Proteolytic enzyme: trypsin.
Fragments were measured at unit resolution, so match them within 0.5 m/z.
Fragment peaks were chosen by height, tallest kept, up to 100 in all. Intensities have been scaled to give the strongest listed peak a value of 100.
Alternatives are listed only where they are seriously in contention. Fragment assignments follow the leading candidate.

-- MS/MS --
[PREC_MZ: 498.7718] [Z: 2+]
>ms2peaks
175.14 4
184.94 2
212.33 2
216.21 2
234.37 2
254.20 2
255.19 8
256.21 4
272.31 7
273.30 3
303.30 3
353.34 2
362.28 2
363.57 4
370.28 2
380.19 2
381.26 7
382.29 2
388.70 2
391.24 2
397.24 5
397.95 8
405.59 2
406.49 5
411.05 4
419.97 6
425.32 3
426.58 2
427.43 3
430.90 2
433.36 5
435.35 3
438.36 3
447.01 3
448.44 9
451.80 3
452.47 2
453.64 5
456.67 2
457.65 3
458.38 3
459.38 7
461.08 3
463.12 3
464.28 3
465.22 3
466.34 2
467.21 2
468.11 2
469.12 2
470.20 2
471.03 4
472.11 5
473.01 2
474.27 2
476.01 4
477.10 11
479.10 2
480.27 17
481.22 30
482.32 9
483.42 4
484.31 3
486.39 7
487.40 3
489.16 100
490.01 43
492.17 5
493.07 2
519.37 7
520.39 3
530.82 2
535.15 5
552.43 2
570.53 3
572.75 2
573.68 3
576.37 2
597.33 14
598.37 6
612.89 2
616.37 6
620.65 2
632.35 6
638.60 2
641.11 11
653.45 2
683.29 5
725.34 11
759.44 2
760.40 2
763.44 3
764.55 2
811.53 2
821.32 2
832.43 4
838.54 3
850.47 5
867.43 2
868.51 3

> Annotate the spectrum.
381.26 = y3 | 448.44 = y8++ | 597.33 = y5 | 616.37 = b6 | 725.34 = y6 | 763.44 = b7 | 832.43 = b8-H2O | 838.54 = y7 | 850.47 = b8

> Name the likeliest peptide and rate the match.
1) TGLKSEFSK, firm, 99%

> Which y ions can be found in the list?
y3, y5, y6, y7 and y8.

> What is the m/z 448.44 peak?
The peak at m/z 448.44 is the ion y8++, which here means the last 8 residues (GLKSEFSK), charge 2+.

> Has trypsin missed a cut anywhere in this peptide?
1, located after K4.